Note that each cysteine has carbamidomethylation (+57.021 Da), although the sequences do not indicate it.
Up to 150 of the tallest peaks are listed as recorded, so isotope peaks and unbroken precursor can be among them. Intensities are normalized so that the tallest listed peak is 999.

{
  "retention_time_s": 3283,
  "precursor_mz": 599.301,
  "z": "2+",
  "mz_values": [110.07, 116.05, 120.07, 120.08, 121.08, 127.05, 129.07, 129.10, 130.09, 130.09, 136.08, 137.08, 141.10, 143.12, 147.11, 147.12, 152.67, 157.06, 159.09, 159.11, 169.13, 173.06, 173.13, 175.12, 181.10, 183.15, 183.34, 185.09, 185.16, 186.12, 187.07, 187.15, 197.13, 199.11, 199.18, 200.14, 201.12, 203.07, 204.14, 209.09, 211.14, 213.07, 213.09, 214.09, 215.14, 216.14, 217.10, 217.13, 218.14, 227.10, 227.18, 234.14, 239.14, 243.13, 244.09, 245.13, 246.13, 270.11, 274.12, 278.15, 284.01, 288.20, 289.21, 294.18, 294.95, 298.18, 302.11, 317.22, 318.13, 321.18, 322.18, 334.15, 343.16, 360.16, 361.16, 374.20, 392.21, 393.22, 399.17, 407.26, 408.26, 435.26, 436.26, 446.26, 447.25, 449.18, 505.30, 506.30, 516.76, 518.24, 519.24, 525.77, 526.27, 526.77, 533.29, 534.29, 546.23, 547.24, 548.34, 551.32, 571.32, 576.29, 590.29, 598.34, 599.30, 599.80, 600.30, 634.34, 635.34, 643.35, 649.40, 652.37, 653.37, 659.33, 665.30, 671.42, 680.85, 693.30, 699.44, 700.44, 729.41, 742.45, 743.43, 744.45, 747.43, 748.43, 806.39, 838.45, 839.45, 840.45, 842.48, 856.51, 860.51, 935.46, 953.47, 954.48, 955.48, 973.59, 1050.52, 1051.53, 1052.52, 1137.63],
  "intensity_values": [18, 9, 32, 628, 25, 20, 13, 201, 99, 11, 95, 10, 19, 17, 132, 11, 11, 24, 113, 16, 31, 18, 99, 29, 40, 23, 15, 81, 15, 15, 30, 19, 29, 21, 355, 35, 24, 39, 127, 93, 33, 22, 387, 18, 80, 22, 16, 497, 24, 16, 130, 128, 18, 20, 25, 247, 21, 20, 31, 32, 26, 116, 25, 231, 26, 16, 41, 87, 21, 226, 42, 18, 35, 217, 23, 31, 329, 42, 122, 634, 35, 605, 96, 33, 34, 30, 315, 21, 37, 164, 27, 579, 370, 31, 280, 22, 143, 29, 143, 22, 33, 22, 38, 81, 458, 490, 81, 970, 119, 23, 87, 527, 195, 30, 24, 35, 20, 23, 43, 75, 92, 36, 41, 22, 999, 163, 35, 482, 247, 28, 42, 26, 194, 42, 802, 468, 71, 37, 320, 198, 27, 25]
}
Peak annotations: 147.11 y1+ +K | 234.14 y2+ +S | 321.18 y3+ +S | 392.21 y4+ +A | 505.30 y5+ +I | 652.37 y6+ +F | 838.45 y7+ +W | 953.47 y8+ +D | 1050.52 y9+ +P | 525.77 y9++ | 245.13 b2+ +FP | 360.16 b3+ +D | 546.23 b4+ +W | 693.30 b5+ +F | 806.39 b6+ +I | 129.10 y1-H2O+ | 130.09 y1-NH3+ | 216.14 y2-H2O+ | 374.20 y4-H2O+ | 935.46 y8-H2O+ | 516.76 y9-H2O++ | 217.13 a2+ | 518.24 a4+ | 665.30 a5+ | 590.29 parent-H2O++ | 599.30 parent++ | 185.09 PD-CO internal | 213.09 PD internal | 274.12 DW-CO internal | 302.11 DW internal | 399.17 PDW internal | 449.18 DWF internal | 120.08 Imm-F | 159.09 Imm-W | 121.08 Imm-F M+1 | 214.09 PD internal M+1 | 218.14 a2+ M+1 | 246.13 b2+ M+1 | 361.16 b3+ M+1 | 393.22 y4+ M+1 | 506.30 y5+ M+1 | 519.24 a4+ M+1 | 526.27 y9++ M+1 | 526.77 y9++ M+2 | 599.80 parent++ M+1 | 600.30 parent++ M+2 | 653.37 y6+ M+1 | 839.45 y7+ M+1 | 840.45 y7+ M+2 | 954.48 y8+ M+1 | 955.48 y8+ M+2 | 1051.53 y9+ M+1 | 1052.52 y9+ M+2
What it could be: {"FPDWFIASSK": "99%"}
Modified residues: none; Elemental formula: C59H80N12O15; Theoretical neutral mass: 1196.5866 Da; Matched intensity: 57%; Organism: Homo sapiens; Precursor neutral mass: 1196.587 Da

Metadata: The sample derives from Homo sapiens. How were the ions fragmented? By HCD.